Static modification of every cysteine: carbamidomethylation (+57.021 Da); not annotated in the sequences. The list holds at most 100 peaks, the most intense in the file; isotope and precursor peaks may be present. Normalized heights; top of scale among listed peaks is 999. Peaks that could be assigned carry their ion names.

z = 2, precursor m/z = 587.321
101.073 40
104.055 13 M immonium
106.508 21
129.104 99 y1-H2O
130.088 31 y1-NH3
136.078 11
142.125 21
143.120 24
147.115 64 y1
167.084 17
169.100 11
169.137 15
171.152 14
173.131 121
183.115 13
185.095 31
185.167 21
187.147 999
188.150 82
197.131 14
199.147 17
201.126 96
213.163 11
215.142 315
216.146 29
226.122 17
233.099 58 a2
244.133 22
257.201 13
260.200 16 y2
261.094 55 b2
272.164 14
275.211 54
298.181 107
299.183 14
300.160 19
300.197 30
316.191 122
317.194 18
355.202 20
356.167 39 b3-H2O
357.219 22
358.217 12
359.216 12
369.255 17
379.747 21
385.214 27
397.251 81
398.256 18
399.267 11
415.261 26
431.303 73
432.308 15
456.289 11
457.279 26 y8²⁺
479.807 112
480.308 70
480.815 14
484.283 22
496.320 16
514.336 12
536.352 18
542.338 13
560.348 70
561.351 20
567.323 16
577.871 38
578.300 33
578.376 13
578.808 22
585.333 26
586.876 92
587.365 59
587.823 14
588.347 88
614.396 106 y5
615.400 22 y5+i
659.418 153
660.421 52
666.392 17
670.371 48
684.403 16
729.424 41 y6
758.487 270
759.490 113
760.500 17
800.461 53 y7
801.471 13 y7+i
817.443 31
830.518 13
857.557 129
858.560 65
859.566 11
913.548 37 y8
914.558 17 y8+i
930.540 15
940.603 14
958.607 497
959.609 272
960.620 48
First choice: EMLADPEKLK (prob. 90%)
Modifications: none
Chemical formula: C51H88N12O17S
Calculated monoisotopic mass: 1172.6111 Da
Intensity explained: 12%
From protein: Leucine--tRNA ligase (leuS, A0A2X0SDT2)
Position in protein: 510-519
Measured neutral mass: 1172.627 Da
Probably mixed in: TITVVVEGVKK, charge 2, m/z 586.87; its peaks: b2 215.142, y2 275.211, b3 316.191, b4 415.261, y4 431.303, y5 560.348, y6 659.418, y7 758.487, y8 857.557, y9 958.607

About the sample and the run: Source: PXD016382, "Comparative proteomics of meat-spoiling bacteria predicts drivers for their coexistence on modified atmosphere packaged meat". Experimental condition: material: bacterial cells; medium: meat simulation medium; time: exponential growth phase. The protease used was trypsin. The spectra come from Q Exactive HF-X, and fragmentation was by HCD.